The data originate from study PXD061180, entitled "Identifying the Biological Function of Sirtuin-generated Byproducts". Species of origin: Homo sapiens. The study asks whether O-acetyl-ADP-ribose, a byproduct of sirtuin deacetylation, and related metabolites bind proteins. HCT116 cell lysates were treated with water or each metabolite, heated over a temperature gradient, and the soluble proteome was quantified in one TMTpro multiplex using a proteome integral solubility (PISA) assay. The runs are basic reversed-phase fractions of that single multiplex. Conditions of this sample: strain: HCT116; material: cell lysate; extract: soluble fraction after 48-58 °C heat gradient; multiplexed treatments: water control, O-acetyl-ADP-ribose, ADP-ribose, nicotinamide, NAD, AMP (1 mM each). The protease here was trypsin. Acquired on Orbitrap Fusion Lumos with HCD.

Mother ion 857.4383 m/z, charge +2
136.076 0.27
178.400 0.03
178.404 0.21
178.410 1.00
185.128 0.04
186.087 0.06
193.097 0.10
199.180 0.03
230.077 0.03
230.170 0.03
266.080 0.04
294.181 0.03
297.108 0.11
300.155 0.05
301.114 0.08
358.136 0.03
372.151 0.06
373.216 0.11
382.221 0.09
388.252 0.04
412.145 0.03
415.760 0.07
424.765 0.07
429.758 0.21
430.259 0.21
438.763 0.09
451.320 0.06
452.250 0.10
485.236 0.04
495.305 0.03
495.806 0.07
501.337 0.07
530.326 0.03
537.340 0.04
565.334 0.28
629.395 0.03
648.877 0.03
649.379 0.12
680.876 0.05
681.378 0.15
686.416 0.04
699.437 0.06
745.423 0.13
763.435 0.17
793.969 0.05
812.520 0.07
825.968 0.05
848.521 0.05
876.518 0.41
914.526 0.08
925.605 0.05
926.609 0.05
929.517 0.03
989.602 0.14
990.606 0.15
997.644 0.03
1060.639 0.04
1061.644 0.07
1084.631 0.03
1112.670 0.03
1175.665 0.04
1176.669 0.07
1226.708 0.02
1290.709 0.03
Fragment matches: y2 (297.108); b1 (452.250); b2 (565.334); b4 (763.435); b5 (876.518); b6 (989.602); b7 (1060.639); b8 (1175.665); b2-64 (501.337); b4-64 (699.437); b4-18 (745.423); b5-64 (812.520); b6-64 (925.605); a2 (537.340); a5 (848.521); internal IAD (300.155); internal ADN (301.114); internal DNAG (358.136); internal ADNA (372.151); Y immonium (136.076); b6-64 isotope (926.609); b6 isotope (990.606)
Proposed peptides:
1. (tmtpro)-M(ox)LPTIIADNAGYD (firm)
Mods: a TMTpro tag on the N-terminus and oxidation on M1; Molecular formula: C69[13C]7H121N15[15N]2O25S; Monoisotopic mass: 1712.8616 Da; Mass error: +0.3 ppm; Bonds covered: 8 of 12; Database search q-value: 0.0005; Protein match: T-complex protein 1 subunit beta (CCT2, P78371); Species: Homo sapiens; Peptide ends: one end was not made by the enzyme; Order not shown by the fragments: P3-T4, N9-G11, Y12-D13